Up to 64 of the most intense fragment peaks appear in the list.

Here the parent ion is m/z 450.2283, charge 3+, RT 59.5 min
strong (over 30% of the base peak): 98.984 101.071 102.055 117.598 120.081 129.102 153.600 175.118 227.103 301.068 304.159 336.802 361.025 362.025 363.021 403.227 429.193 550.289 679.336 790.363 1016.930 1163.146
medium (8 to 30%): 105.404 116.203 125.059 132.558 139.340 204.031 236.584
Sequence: PETTLQEFVER (99%)
PTMs: none
Elemental formula: C59H93N15O21
Intensity explained: 48%
Cleavages seen: 7 of 10
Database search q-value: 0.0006
Protein: DNA-directed RNA polymerase subunit beta (rpoB, A0A0K2GAJ6)
Organism: Nitrospira moscoviensis
Measured neutral mass: 1347.663 Da
Explained peaks: y1 at 175.118, y2 at 304.159, y3 at 403.227, y4 at 550.289, y5 at 679.336, b2 at 227.103, b4 at 429.193, y6-NH3 at 790.363, Q immonium at 101.071, E immonium at 102.055, F immonium at 120.081

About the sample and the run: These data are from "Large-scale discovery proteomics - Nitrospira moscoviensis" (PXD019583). Organism of origin: Nitrospira moscoviensis. Sample conditions: run type: fraction series; strain: M-1; genome: NZ_CP011801.1; material: cells; medium: NOB mineral salts medium with nitrite; setting: membrane bioreactor, steady state; extract: soluble protein fraction, high pH reversed-phase fractionated; fraction: high pH fraction 2. Protease for the digest: trypsin. Recorded on Q Exactive.